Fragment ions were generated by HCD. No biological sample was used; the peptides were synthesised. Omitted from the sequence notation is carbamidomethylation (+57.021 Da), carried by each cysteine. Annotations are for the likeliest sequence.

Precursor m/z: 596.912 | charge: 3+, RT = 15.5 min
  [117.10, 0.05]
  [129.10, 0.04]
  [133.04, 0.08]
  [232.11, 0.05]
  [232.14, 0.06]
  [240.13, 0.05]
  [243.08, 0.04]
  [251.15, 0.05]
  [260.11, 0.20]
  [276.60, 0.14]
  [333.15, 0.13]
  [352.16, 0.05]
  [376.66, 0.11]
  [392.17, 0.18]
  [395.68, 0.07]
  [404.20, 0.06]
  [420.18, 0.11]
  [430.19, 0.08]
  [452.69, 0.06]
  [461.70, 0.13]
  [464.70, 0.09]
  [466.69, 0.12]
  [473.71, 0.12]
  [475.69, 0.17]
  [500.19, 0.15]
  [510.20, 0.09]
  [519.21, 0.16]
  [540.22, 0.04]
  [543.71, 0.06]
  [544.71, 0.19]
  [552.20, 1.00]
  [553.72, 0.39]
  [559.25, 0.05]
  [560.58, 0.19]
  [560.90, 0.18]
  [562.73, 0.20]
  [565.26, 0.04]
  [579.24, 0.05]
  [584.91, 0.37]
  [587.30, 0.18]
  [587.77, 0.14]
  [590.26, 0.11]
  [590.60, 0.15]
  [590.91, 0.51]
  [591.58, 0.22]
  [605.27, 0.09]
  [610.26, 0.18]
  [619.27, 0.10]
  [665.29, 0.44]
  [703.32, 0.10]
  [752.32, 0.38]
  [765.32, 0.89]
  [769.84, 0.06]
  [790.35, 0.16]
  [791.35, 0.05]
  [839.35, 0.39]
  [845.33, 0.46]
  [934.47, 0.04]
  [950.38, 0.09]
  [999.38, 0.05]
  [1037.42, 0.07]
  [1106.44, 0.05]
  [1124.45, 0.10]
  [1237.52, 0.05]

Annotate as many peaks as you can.
232.14 → y(2) +GR
392.17 → y(3) +C
552.20 → y(4) +C
276.60 → y(4) 2+
665.29 → y(5) +L
333.15 → y(5) 2+
752.32 → y(6) +S
376.66 → y(6) 2+
839.35 → y(7) +S
420.18 → y(7) 2+
999.38 → y(8) +C
500.19 → y(8) 2+
543.71 → y(9) 2+ +S
765.32 → y(13) 2+
845.33 → y(14) 2+ +C
260.11 → b(2) +VC
703.32 → b(6)
352.16 → b(6) 2+
790.35 → b(7) +S
395.68 → b(7) 2+
950.38 → b(8) +C
475.69 → b(8) 2+
1037.42 → b(9) +S
519.21 → b(9) 2+
1124.45 → b(10) +S
562.73 → b(10) 2+
619.27 → b(11) 2+ +L
466.69 → b(8)-H2O 2+
510.20 → b(9)-H2O 2+
1106.44 → b(10)-H2O
553.72 → b(10)-H2O 2+
610.26 → b(11)-H2O 2+
232.11 → a(2)
590.91 → precursor-H2O 3+
133.04 → immonium C(cam)

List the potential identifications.
VCSREASCSSLCCGR (99%)

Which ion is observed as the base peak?
Ion: y(4). m/z: 552.20. Corresponds to the last 4 residues (CCGR), charge 1+.

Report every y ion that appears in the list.
y2, y3, y4, y5, y6, y7, y8, y9, y13 and y14.

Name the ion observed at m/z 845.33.
The peak at m/z 845.33 is y(14) 2+: the last 14 residues (CSREASCSSLCCGR), charge 2+.